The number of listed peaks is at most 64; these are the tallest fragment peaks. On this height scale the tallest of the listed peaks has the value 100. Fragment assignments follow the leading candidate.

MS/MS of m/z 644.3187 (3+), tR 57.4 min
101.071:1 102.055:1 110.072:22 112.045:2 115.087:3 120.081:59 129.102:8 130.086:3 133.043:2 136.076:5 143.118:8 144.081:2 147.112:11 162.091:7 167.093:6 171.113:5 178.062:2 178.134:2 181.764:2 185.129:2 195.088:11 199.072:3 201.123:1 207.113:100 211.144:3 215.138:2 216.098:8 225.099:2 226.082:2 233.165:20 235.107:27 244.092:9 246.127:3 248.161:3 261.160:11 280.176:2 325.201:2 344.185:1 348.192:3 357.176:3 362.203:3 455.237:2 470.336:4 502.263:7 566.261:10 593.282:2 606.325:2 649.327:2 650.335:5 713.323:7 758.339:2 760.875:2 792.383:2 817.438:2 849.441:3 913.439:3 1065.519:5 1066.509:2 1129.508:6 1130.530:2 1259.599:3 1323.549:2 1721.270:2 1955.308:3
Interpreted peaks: 147.11 is y1 +K, 248.16 is y2 +T, 362.20 is y3 +N, 566.26 is y5 +GM(+15.99), 713.32 is y6 +F, 913.44 is y8 +SL, 1129.51 is y10 +SE, 792.38 is y14^2+, 235.11 is b2 +SF, 348.19 is b3 +L, 129.10 is y1-H2O, 130.09 is y1-NH3, 502.26 is y5-CH4SO, 649.33 is y6-CH4SO, 849.44 is y8-CH4SO, 1065.52 is y10-CH4SO, 1259.60 is y12-CH4SO, 207.11 is a2, 143.12 is internal IG-CO, 167.09 is internal GH-CO, 171.11 is internal IG, 195.09 is internal GH, 201.12 is internal SL, 216.10 is internal NT, 225.10 is internal HS, 233.17 is internal FL-CO, 261.16 is internal FL, 455.24 is internal FIGH, 102.06 is Imm-E, 110.07 is Imm-H, 120.08 is Imm-F
Best hit: SFLFIGHSESLFGM(+15.99)NTK
Confidence: secure, 99%
Alternative assignments: none
Modifications: oxidation on M14
Theoretical neutral mass: 1929.9295 Da
Explained intensity: 80%
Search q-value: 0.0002

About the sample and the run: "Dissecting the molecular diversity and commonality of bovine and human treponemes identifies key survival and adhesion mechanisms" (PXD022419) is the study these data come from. Sample details: organism: Treponema pedis; material: cell pellet. Proteins were subjected to digestion with trypsin. MS instrument: Q Exactive.